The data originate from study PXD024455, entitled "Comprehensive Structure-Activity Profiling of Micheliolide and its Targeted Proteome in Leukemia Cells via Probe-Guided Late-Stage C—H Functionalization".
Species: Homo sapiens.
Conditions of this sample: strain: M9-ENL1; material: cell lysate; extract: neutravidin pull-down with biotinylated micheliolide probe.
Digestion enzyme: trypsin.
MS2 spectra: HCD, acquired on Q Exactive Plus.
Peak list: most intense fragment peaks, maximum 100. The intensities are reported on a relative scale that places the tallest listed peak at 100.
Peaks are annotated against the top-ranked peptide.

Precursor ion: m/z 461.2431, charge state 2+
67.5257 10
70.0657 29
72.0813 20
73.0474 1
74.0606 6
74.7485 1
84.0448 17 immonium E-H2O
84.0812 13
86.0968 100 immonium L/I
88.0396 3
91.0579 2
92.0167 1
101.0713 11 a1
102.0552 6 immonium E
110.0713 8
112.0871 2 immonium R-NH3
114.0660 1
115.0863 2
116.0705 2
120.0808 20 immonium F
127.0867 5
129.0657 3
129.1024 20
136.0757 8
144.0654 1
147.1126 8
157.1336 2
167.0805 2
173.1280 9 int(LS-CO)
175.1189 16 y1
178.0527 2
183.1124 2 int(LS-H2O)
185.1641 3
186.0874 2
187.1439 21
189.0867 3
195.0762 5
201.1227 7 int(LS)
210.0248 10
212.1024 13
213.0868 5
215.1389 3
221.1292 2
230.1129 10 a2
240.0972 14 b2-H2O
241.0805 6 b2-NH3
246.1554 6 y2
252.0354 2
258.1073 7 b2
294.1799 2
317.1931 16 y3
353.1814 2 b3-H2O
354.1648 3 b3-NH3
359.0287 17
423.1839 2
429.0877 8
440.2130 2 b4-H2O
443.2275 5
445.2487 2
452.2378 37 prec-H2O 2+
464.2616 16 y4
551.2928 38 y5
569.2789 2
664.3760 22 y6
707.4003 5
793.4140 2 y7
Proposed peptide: QELSFAAR [99%]
Mods: none; Molecular formula: C40H64N12O13; Monoisotopic mass: 920.4716 Da; Matched intensity: 59%; Source protein: Fatty acid synthase (FASN, P49327); Position in protein: 2414-2421; Protein's organism: Homo sapiens